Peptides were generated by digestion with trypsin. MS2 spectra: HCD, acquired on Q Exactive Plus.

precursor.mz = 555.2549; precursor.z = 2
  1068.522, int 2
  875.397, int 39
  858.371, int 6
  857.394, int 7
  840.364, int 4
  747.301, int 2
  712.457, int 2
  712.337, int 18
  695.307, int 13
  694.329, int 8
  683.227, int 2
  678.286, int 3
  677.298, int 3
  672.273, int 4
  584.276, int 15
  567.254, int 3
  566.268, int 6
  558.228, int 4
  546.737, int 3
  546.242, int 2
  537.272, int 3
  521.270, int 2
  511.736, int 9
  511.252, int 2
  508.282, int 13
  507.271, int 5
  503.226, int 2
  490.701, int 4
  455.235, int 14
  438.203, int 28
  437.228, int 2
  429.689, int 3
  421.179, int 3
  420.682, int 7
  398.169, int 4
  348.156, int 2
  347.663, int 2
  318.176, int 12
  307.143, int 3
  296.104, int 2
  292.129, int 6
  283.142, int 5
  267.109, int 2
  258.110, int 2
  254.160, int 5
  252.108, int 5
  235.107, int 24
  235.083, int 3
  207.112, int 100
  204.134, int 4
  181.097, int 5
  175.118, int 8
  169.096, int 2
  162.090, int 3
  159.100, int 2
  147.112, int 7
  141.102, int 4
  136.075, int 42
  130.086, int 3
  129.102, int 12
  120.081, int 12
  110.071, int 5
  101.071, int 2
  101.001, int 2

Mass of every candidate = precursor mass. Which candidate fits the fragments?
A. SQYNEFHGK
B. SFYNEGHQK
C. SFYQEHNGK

SFYQEHNGK, choice C. Matched b and y ion counts: 3 for A, 7 for B and 11 for C.

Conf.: 99%
Peak annotations: y1 +K at 147.112; y2 +G at 204.134; y3 +N at 318.176; y4 +H at 455.235; y5 +E at 584.276; y6 +Q at 712.337; y7 +Y at 875.397; y7²⁺ at 438.203; y8²⁺ +F at 511.736; b2 +SF at 235.107; b3 +Y at 398.169; y1-H2O at 129.102; y1-NH3 at 130.086; y5-H2O at 566.268; y5-NH3 at 567.254; y6-H2O at 694.329; y6-NH3 at 695.307; y6-H2O²⁺ at 347.663; y6-NH3²⁺ at 348.156; y7-H2O at 857.394; y7-NH3 at 858.371; y7-NH3²⁺ at 429.689; y8-NH3²⁺ at 503.226; a2 at 207.112; parent-H2O²⁺ at 546.242; parent-NH3²⁺ at 546.737; internal HN at 252.108; internal QE at 258.110; internal EH at 267.109; internal YQ at 292.129; internal YQEH at 558.228; Q immonium at 101.071; H immonium at 110.071; F immonium at 120.081; Y immonium at 136.075